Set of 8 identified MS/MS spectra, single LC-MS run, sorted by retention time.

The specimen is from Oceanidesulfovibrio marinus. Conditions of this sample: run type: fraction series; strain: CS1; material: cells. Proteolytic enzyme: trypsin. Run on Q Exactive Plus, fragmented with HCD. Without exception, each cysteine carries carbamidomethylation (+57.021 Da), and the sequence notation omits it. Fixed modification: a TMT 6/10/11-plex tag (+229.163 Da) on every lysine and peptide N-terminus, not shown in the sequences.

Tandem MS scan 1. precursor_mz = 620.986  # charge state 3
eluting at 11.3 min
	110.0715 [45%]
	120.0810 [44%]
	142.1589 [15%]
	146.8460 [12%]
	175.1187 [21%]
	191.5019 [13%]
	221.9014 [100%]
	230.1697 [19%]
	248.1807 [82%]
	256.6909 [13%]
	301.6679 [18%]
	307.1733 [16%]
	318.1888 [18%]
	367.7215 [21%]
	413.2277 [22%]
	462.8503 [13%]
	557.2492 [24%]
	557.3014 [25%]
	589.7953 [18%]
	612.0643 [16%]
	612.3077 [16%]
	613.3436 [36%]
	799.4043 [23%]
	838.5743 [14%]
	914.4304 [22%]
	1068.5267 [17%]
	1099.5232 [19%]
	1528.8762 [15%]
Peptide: FASQVGQDGETVHTR
P(correct): 0.90
Could also be: none in contention
Chemical formula: C76[13C]4H126N23[15N]O27; Share of listed intensity explained: 37%; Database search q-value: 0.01; Measured neutral mass: 1859.936 Da
Identified fragments: y1+ = 175.1187; y3+ = 413.2277; y5+ = 613.3436; y5++ = 307.1733; y7+ = 799.4043; y8+ = 914.4304; y10+ = 1099.5232; imm(H) = 110.0715; imm(F) = 120.0810; intact tag = 230.1697

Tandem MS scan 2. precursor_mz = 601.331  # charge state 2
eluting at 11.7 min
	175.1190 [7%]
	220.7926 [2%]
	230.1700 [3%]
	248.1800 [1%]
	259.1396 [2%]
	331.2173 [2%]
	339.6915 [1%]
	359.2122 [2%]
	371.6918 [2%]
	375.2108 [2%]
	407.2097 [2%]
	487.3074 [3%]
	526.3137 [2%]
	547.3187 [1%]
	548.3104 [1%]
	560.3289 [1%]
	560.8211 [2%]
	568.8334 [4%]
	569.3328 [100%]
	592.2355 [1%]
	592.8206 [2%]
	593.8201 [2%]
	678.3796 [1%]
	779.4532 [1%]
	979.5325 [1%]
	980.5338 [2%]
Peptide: EM[Oxidation]VHALTR
P(correct): 0.90
Could also be: none in contention
Chemical formula: C48[13C]4H89N14[15N]O15S; Share of listed intensity explained: 81%; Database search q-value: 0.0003; Measured neutral mass: 1200.647 Da
Identified fragments: y1+ = 175.1190; b1+ = 359.2122; b4++ = 371.6918; b5++ = 407.2097; y2-NH3+ = 259.1396; y7-CH4SO+ = 779.4532; b4-CH4SO+ = 678.3796; a1+ = 331.2173; precursor-CH4SO++ = 569.3328; precursor-NH3++ = 592.8206; intact tag = 230.1700

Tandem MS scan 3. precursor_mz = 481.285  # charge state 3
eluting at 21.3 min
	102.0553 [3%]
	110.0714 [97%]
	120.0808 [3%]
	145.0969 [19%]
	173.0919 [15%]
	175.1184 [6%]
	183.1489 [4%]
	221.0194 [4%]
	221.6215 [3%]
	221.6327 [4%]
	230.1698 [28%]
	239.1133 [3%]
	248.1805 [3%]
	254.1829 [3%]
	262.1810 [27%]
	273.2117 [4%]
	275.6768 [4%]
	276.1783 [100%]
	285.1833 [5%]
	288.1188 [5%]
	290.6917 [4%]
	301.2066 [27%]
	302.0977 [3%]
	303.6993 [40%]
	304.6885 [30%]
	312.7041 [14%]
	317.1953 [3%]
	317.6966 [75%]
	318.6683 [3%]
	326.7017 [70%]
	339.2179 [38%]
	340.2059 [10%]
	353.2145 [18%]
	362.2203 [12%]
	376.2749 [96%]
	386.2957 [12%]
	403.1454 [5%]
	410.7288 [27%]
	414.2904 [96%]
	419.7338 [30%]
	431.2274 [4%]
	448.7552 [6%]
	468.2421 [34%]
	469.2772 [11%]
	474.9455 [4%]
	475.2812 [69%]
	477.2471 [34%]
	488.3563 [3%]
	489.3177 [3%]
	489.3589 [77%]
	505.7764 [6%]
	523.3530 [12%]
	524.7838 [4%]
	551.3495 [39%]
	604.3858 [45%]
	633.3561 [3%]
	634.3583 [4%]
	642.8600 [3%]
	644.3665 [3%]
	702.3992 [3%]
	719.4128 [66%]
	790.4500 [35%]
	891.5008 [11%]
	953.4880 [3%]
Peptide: AIHTADDLK
P(correct): 0.99
Could also be: none in contention
Chemical formula: C58[13C]8H110N14[15N]2O19; Share of listed intensity explained: 82%; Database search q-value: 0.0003; Measured neutral mass: 1440.833 Da
Identified fragments: y1+ = 376.2749; y2+ = 489.3589; y3+ = 604.3858; y4+ = 719.4128; y5+ = 790.4500; y6+ = 891.5008; b1+ = 301.2066; b2+ = 414.2904; b3+ = 551.3495; b3++ = 276.1783; b4++ = 326.7017; b5++ = 362.2203; b6++ = 419.7338; b7+ = 953.4880; b7++ = 477.2471; y7-H2O++ = 505.7764; b4-H2O++ = 317.6966; b5-H2O++ = 353.2145; b6-H2O++ = 410.7288; b7-H2O++ = 468.2421; b8-H2O++ = 524.7838; a1+ = 273.2117; a2+ = 386.2957; a3+ = 523.3530; precursor-H2O+++ = 475.2812; internal TA-CO = 145.0969; internal TA = 173.0919; internal HT = 239.1133; internal TAD = 288.1188; internal ADD = 302.0977; internal TADD = 403.1454; imm(H) = 110.0714; intact tag = 230.1698

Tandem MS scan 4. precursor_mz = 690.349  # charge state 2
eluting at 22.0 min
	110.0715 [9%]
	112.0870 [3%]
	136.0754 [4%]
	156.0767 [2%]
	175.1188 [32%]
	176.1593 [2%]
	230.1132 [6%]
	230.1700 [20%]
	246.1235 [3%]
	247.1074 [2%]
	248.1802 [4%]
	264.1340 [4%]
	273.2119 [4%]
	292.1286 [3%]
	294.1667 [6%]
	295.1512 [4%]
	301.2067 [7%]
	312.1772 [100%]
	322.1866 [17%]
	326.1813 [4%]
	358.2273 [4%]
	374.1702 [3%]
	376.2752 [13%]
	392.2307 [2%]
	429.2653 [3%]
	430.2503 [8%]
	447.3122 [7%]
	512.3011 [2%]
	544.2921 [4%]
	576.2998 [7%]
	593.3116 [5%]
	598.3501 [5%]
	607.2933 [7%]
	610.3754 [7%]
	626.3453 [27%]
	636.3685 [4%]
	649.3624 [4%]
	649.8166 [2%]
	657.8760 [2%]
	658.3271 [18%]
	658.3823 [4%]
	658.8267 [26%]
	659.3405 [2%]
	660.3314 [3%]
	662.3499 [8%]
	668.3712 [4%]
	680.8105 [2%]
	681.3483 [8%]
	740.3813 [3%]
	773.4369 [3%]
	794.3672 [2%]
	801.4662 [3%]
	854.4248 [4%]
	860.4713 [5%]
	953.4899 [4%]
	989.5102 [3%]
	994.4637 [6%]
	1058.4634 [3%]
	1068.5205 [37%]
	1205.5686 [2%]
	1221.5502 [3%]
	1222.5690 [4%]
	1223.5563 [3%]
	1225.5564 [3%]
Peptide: AEYFNVDHR
P(correct): 0.99
Could also be: none in contention
Chemical formula: C59[13C]4H91N16[15N]O18; Share of listed intensity explained: 50%; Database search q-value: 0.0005; Measured neutral mass: 1378.683 Da
Identified fragments: y1+ = 175.1188; y2+ = 312.1772; b1+ = 301.2067; b2+ = 430.2503; b3+ = 593.3116; b4+ = 740.3813; b5+ = 854.4248; b6+ = 953.4899; b7+ = 1068.5205; b8+ = 1205.5686; y2-H2O+ = 294.1667; y2-NH3+ = 295.1512; a1+ = 273.2119; precursor-H2O++ = 681.3483; imm(H) = 110.0715; imm(R-NH3) = 112.0870; imm(Y) = 136.0754; intact tag = 230.1700

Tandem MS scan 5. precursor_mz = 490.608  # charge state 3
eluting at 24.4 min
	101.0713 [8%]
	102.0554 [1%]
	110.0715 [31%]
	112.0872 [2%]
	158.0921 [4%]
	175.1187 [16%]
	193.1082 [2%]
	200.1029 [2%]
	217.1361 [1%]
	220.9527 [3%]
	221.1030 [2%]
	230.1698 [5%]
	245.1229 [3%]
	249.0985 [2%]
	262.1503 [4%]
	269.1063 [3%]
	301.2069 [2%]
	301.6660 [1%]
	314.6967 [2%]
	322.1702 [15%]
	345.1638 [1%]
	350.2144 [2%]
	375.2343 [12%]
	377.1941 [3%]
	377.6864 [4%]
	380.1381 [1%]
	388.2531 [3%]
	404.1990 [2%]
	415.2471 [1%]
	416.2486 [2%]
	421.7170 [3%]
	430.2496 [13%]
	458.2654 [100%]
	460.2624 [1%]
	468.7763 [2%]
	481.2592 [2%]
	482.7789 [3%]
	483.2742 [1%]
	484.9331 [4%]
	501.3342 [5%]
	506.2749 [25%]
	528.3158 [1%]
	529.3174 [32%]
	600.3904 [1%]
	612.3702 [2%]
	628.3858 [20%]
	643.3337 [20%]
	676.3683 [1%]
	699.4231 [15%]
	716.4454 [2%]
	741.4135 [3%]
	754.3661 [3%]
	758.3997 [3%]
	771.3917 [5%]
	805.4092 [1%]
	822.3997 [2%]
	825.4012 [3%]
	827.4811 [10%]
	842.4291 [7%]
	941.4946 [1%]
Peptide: AEVVAQHMISR
P(correct): 0.99
Could also be: none in contention
Chemical formula: C60[13C]4H109N18[15N]O18S; Share of listed intensity explained: 65%; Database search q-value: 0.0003; Measured neutral mass: 1468.802 Da
Identified fragments: y1+ = 175.1187; y2+ = 262.1503; y3+ = 375.2343; y4+ = 506.2749; y5+ = 643.3337; y5++ = 322.1702; y6+ = 771.3917; y7+ = 842.4291; y7++ = 421.7170; y8+ = 941.4946; b1+ = 301.2069; b2+ = 430.2496; b3+ = 529.3174; b4+ = 628.3858; b5+ = 699.4231; b6+ = 827.4811; b7++ = 482.7789; y1-NH3+ = 158.0921; y2-NH3+ = 245.1229; y6-NH3+ = 754.3661; y6-H2O++ = 377.1941; y6-NH3++ = 377.6864; y7-NH3+ = 825.4012; a4+ = 600.3904; precursor-NH3+++ = 484.9331; internal AQ = 200.1029; internal HM = 269.1063; imm(Q) = 101.0713; imm(E) = 102.0554; imm(H) = 110.0715; imm(R-NH3) = 112.0872; intact tag = 230.1698

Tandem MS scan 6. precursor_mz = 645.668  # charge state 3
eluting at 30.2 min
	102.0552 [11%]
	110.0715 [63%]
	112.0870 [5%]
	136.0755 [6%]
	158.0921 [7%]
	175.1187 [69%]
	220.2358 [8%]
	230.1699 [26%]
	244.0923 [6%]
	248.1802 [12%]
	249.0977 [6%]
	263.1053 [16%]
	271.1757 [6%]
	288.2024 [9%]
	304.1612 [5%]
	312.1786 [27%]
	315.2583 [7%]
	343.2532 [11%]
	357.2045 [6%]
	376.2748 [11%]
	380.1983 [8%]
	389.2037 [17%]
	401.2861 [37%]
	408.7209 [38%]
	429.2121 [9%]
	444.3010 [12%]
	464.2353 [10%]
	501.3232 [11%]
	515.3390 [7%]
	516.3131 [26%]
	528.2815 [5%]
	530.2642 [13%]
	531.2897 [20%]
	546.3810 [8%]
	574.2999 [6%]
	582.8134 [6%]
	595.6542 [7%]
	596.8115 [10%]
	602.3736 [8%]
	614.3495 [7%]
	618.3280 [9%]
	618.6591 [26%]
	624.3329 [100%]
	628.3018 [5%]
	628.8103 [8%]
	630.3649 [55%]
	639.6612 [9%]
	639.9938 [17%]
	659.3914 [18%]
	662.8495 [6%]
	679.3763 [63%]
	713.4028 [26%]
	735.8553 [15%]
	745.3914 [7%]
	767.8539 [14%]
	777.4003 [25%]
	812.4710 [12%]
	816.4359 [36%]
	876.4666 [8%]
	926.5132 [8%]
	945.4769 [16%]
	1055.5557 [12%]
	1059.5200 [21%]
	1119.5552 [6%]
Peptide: LTGEM[Oxidation]VNEHYDIIR
P(correct): 0.99
Could also be: none in contention
Chemical formula: C81[13C]4H136N21[15N]O27S; Share of listed intensity explained: 74%; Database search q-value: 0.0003; Measured neutral mass: 1933.982 Da
Identified fragments: y1+ = 175.1187; y2+ = 288.2024; y3+ = 401.2861; y4+ = 516.3131; y5+ = 679.3763; y6+ = 816.4359; y6++ = 408.7209; y7+ = 945.4769; y8+ = 1059.5200; y8++ = 530.2642; b1+ = 343.2532; b2+ = 444.3010; b3+ = 501.3232; b4+ = 630.3649; b5+ = 777.4003; b6+ = 876.4666; b8+ = 1119.5552; b9++ = 628.8103; b11++ = 767.8539; y1-NH3+ = 158.0921; y2-NH3+ = 271.1757; y7-H2O++ = 464.2353; b5-CH4SO+ = 713.4028; b6-CH4SO+ = 812.4710; b7-CH4SO+ = 926.5132; b8-CH4SO+ = 1055.5557; a1+ = 315.2583; a4+ = 602.3736; precursor-CH4SO+++ = 624.3329; precursor-H2O+++ = 639.6612; precursor-NH3+++ = 639.9938; internal NE = 244.0923; imm(E) = 102.0552; imm(H) = 110.0715; imm(R-NH3) = 112.0870; imm(Y) = 136.0755; intact tag = 230.1699

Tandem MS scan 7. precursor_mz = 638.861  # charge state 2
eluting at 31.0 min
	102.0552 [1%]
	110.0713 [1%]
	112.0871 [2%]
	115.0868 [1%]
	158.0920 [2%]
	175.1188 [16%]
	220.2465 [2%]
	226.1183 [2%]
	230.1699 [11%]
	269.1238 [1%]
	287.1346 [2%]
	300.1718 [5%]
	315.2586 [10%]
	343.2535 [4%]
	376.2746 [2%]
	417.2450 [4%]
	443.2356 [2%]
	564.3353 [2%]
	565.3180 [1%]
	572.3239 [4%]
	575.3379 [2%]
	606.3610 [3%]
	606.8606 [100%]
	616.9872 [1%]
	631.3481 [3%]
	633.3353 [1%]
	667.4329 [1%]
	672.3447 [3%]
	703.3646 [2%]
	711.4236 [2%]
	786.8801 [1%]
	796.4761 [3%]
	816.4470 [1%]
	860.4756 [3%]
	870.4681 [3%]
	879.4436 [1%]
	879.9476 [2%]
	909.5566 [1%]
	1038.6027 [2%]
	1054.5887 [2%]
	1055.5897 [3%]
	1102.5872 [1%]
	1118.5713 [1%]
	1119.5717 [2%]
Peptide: IM[Oxidation]QLEIER
P(correct): 0.90
Could also be: none in contention
Chemical formula: C52[13C]4H98N13[15N]O17S; Share of listed intensity explained: 75%; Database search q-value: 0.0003; Measured neutral mass: 1275.707 Da
Identified fragments: y1+ = 175.1188; y3+ = 417.2450; b1+ = 343.2535; b5+ = 860.4756; y1-NH3+ = 158.0920; y2-NH3+ = 287.1346; y7-CH4SO+ = 870.4681; b4-CH4SO+ = 667.4329; b5-CH4SO+ = 796.4761; b6-CH4SO+ = 909.5566; b7-CH4SO+ = 1038.6027; a1+ = 315.2586; precursor-CH4SO++ = 606.8606; imm(E) = 102.0552; imm(R-NH3) = 112.0871; intact tag = 230.1699

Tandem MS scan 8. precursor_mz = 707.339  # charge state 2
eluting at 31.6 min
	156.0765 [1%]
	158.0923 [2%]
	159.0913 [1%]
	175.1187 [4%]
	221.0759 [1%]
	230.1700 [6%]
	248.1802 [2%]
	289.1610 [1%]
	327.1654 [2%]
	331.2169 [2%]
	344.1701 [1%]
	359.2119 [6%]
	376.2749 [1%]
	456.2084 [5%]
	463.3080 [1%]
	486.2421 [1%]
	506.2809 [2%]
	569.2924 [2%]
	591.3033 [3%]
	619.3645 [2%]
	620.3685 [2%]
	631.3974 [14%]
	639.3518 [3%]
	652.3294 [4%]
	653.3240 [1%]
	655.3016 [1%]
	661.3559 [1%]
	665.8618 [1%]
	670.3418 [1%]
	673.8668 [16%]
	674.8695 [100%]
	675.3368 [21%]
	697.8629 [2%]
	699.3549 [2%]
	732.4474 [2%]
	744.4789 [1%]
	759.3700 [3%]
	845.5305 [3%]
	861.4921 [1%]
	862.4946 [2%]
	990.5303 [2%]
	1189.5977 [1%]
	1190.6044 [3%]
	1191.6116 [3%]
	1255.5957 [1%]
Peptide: ESPTDM[Oxidation]FWR
P(correct): 0.90
Could also be: none in contention
Chemical formula: C60[13C]4H93N14[15N]O19S; Share of listed intensity explained: 21%; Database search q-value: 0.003; Measured neutral mass: 1412.663 Da
Identified fragments: y1+ = 175.1187; y4+ = 655.3016; b1+ = 359.2119; b5+ = 759.3700; y1-NH3+ = 158.0923; y2-NH3+ = 344.1701; y4-CH4SO+ = 591.3033; a1+ = 331.2169; precursor-CH4SO++ = 675.3368; imm(W) = 159.0913; intact tag = 230.1700
Likely co-fragmented peptide: EFILENM[Oxidation]GGR (2+, m/z 705.87): y3+ = 289.1610; b2+ = 506.2809; b3+ = 619.3645; b4+ = 732.4474; b5+ = 861.4921